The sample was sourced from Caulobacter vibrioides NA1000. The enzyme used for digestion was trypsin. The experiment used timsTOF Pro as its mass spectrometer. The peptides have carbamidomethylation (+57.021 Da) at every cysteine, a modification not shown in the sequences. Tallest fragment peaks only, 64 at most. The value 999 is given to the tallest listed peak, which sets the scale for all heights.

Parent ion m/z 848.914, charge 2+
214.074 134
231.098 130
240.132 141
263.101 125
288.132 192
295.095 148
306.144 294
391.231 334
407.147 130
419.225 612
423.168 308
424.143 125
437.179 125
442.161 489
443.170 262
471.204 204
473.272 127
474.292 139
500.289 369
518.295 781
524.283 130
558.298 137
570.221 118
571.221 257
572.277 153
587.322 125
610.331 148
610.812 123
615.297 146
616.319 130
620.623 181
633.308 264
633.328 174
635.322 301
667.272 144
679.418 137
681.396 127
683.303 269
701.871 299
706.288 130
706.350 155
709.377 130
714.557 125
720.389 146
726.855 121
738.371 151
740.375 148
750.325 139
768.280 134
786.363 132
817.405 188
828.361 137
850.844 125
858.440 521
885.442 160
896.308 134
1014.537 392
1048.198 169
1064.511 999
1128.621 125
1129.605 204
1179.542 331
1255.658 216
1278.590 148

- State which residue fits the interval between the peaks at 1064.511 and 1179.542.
  Here the gap is 115.031, a match for aspartate (D) with its residue mass of 115.027.

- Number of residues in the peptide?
  Number of residues: 15.

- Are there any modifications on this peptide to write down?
  Yes, report oxidation on M14.

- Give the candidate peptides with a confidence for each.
  GTFLVDPQGVIQFM[+15.9949]E (0.99)

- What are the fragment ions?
  y2-CH4SO+ = 231.098; b3-H2O+ = 288.132; y2+ = 295.095; b3+ = 306.144; a4+ = 391.231; b4+ = 419.225; QFM[+15.9949] internal = 423.168; y3+ = 442.161; b5-H2O+ = 500.289; b5+ = 518.295; y4+ = 570.221; b6+ = 633.328; y5+ = 683.303; b8+ = 858.440; b10+ = 1014.537; y9+ = 1064.511; y10+ = 1179.542; b12+ = 1255.658; y11+ = 1278.590

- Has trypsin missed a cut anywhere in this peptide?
  It has none.

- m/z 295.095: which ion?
  The ion y2+ accounts for m/z 295.095: the last 2 residues (ME), charge 1+.

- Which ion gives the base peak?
  The ion at m/z 1064.511 is y9+, corresponding to the last 9 residues (PQGVIQFME), charge 1+.

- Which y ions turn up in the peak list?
  y2, y3, y4, y5, y9, y10 and y11.